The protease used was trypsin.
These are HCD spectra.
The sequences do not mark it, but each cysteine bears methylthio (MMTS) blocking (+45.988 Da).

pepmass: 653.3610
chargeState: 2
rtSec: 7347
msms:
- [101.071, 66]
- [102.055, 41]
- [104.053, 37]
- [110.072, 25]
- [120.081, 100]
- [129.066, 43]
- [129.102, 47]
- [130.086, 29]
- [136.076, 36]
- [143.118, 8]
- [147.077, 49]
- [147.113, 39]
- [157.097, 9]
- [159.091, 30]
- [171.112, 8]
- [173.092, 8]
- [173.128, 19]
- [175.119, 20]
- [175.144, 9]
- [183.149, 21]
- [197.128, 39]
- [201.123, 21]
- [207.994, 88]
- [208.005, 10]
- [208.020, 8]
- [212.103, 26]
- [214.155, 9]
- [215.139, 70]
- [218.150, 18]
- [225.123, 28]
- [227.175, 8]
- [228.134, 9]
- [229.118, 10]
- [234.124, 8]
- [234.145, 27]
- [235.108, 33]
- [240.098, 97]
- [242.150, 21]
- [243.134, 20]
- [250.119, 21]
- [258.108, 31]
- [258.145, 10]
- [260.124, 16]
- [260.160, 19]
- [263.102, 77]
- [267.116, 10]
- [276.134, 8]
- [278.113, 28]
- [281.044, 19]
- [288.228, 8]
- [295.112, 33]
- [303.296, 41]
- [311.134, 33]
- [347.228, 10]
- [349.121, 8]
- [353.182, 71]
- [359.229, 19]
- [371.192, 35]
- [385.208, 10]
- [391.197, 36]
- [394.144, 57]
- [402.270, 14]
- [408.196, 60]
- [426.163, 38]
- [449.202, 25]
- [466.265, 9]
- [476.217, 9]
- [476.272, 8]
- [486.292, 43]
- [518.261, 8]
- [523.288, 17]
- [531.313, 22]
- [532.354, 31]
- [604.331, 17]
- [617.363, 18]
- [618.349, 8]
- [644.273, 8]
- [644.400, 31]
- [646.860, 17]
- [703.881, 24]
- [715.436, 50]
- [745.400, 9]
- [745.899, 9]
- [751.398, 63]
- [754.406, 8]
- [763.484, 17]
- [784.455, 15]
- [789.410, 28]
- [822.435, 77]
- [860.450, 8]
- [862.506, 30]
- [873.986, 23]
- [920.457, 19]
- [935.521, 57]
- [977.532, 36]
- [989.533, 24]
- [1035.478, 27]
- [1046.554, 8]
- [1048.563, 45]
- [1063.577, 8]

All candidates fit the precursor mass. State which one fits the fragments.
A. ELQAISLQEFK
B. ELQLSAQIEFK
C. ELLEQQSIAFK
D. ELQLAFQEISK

Final answer: D, ELQLAFQEISK.

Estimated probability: 90%
Fragment assignments: y_1 (147.113), y_2 (234.145), y_3 (347.228), y_4 (476.272), y_5 (604.331), y_6 (751.398), y_7 (822.435), y_8 (935.521), y_9 (1063.577), b_2 (243.134), b_3 (371.192), y_1-H2O (129.102), y_1-NH3 (130.086), y_9-NH3 (1046.554), y_9-H2O²⁺ (523.288), b_2-H2O (225.123), b_3-H2O (353.182), b_4-H2O (466.265), a_1 (102.055), a_2 (215.139), int AFQE (476.217), int FQEI (518.261), immonium Q (101.071), immonium F (120.081)